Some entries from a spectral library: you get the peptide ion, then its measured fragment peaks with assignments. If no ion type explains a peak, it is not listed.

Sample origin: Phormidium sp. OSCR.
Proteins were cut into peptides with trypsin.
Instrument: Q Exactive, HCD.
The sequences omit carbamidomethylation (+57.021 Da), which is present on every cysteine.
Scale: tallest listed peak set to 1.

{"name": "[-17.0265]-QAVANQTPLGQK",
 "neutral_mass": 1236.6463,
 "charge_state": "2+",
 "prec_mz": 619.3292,
 "msms": [[956.515, 0.058, "y_9"], [939.482, 0.111, "y_9-17"], [885.479, 0.238, "y_8"], [868.460, 0.111, "y_8-17"], [771.433, 0.109, "y_7"], [754.409, 0.158, "y_7-17"], [753.424, 0.090, "y_7-18"], [679.307, 0.053, "b_7-17"], [643.377, 0.402, "y_6"], [595.282, 0.110, "b_6"], [542.328, 0.767, "y_5"], [467.224, 0.055, "b_5"], [353.181, 0.181, "b_4"], [332.193, 0.411, "y_3"], [325.187, 0.093, "a_4"], [285.155, 0.124, "int. VAN"], [282.144, 0.610, "b_3"], [254.150, 0.403, "a_3"], [242.149, 0.196, "int. AVA"], [147.113, 0.528, "y_1"], [130.086, 0.233, "y_1-17"], [129.102, 0.714, "y_1-18"], [101.071, 0.228, "imm(Q)"], [87.056, 0.165, "imm(N)"], [86.097, 1.000, "imm(L/I)"]]}
Estimated confidence: 98%

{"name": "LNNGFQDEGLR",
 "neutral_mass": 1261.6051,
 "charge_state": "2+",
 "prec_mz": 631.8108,
 "msms": [[1035.485, 0.672, "y_9"], [1018.456, 0.080, "y_9-17"], [921.440, 0.643, "y_8"], [864.423, 0.396, "y_7"], [717.352, 0.768, "y_6"], [700.329, 0.199, "y_6-17"], [699.343, 0.059, "y_6-18"], [622.800, 0.163, "prec-18^2"], [589.295, 0.712, "y_5"], [571.280, 0.056, "y_5-18"], [474.268, 0.525, "y_4"], [382.170, 0.068, "b_4-17"], [345.224, 0.491, "y_3"], [325.150, 0.075, "b_3-17"], [319.141, 0.086, "int. NGF"], [276.133, 0.061, "int. FQ"], [245.076, 0.197, "int. DE"], [229.093, 0.145, "int. NN"], [228.134, 0.725, "b_2"], [217.082, 0.066, "int. DE-28"], [211.108, 0.340, "b_2-17"], [200.140, 0.194, "a_2"], [175.119, 1.000, "y_1"], [172.072, 0.053, "int. NG"], [171.113, 0.051, "int. GL"], [158.093, 0.068, "y_1-17"], [143.118, 0.166, "int. GL-28"], [120.081, 0.819, "imm(F)"], [102.055, 0.072, "imm(E)"], [101.071, 0.160, "imm(Q)"], [88.040, 0.049, "imm(D)"]]}
Estimated confidence: 99%

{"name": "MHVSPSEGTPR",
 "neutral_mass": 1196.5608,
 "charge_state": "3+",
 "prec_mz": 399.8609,
 "msms": [[621.282, 0.085, "b_6-18"], [559.285, 0.362, "y_5"], [541.274, 0.330, "y_5-18"], [455.207, 0.550, "b_4"], [437.198, 0.120, "b_4-18"], [430.240, 0.605, "y_4"], [412.230, 0.425, "y_4-18"], [368.173, 0.227, "b_3"], [324.167, 0.077, "int. HVS"], [272.171, 0.481, "y_2"], [269.106, 0.601, "b_2"], [255.145, 0.350, "y_2-17"], [175.119, 1.000, "y_1"], [158.093, 0.107, "y_1-17"], [136.590, 0.071, "y_2^2"], [112.087, 0.088, "imm(R-17)"], [110.071, 0.769, "imm(H)"], [104.053, 0.144, "imm(M)"], [102.055, 0.657, "imm(E)"], [84.045, 0.847, "imm(E-18)"]]}
Estimated confidence: 99%